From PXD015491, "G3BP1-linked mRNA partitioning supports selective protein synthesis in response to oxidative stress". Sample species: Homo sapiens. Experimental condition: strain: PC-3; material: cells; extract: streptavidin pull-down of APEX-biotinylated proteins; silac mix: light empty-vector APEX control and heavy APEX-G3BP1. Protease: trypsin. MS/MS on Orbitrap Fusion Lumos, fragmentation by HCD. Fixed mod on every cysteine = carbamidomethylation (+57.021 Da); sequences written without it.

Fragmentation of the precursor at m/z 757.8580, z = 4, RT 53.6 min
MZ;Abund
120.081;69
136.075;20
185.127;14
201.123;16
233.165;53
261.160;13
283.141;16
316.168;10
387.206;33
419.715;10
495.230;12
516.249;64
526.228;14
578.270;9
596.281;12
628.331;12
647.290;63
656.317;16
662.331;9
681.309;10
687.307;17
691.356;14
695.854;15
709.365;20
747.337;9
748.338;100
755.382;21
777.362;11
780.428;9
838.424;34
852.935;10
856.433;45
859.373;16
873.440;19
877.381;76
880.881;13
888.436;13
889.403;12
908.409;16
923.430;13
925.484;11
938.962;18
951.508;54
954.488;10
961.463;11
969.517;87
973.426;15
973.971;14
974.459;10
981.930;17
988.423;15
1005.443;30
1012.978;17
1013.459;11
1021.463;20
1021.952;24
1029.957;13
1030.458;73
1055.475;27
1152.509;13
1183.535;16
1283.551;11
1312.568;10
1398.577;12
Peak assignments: 185.127 y1, 316.168 y2, 387.206 y3, 516.249 y4, 647.290 y5, 748.338 y6, 877.381 y7, 1005.443 y8, 1152.509 y9, 1283.551 y10, 1398.577 y11, 981.930 y16^2, 1030.458 y17^2, 687.307 y17^3, 923.430 y24^3, 261.160 b2, 656.317 b6, 755.382 b7, 856.433 b8, 969.517 b9, 873.440 b16^2, 938.962 b17^2, 859.373 y7-H2O, 988.423 y8-NH3, 880.881 y14-NH3^2, 1021.952 y17-NH3^2, 838.424 b8-H2O, 419.715 b8-H2O^2, 951.508 b9-H2O, 233.165 a2, 201.123 LS internal, 283.141 PGQ internal, 495.230 QDK(+8)D internal, 526.228 PGQQD internal, 120.081 F immonium
First choice: FLSNGHVTIPGQQDK(+8)DMFQETMEAMR(+10) (confidence 99%)
Modified residues: a heavy SILAC label on K15 and a heavy SILAC label on R26; Theoretical neutral mass: 3027.4008 Da; Precursor error: +0.7 ppm; Backbone bonds with an ion: 17 of 25; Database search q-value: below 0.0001; Protein: Myosin-9 (MYH9, P35579)